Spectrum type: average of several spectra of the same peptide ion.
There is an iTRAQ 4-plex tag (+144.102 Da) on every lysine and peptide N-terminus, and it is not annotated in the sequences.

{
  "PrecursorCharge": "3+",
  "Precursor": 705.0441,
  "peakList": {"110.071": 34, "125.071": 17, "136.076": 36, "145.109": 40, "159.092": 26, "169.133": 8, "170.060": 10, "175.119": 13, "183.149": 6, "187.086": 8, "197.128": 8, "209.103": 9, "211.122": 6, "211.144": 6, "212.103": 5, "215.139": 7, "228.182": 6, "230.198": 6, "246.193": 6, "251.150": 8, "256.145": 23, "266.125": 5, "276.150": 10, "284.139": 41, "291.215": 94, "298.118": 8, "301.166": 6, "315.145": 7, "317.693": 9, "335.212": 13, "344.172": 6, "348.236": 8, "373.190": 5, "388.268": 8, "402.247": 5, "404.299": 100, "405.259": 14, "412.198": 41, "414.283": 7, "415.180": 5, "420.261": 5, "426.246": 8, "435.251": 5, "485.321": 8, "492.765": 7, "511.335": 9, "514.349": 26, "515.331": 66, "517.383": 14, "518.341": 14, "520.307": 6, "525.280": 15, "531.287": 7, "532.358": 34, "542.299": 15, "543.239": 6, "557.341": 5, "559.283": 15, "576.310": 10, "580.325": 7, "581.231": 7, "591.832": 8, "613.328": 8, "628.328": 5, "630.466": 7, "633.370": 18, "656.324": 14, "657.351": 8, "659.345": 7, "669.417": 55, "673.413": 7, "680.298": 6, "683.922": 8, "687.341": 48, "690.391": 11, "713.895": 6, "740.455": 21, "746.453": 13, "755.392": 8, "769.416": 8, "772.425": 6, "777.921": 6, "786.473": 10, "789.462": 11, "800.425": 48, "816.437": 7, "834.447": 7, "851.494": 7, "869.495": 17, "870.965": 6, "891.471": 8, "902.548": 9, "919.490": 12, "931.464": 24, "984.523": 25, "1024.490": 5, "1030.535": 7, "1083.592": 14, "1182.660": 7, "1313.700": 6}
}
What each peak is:
immonium H 110.07
cleaved tag 145.11
immonium W 159.09
AH internal 209.10
PW-CO internal 256.15
HQ internal 266.13
b1 276.15
PW internal 284.14
y1 291.22
WQ internal 315.15
y4++ 335.21
QLM internal 373.19
y2 404.30
PWQ internal 412.20
VDEA internal 415.18
y6-H2O++ 426.25
y6++ 435.25
y7++ 492.77
y3-H2O 514.35
y3-NH3 515.33
PWQL internal 525.28
a3 531.29
y3 532.36
y8++ 542.30
b3 559.28
y9++ 591.83
y14+++ 613.33
PWQLM internal 656.32
y10++ 657.35
a4 659.35
y4 669.42
b4 687.34
y11++ 713.90
y5 740.46
PWQLMV internal 755.39
y12-NH3++ 769.42
a5 772.43
y12++ 777.92
b5 800.43
y6-H2O 851.49
y6 869.50
y13++ 870.97
y14++ 919.49
b6 931.46
y7 984.52
b7 1030.54
y8 1083.59
y9 1182.66
y10 1313.70
Best hit: MPWQLMVVDEAHQLK (prob. 99%)
Explained intensity: 69%
Order not fixed by the main ion series: none

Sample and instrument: The material is from Plasmodium falciparum. The fragmentation method was HCD.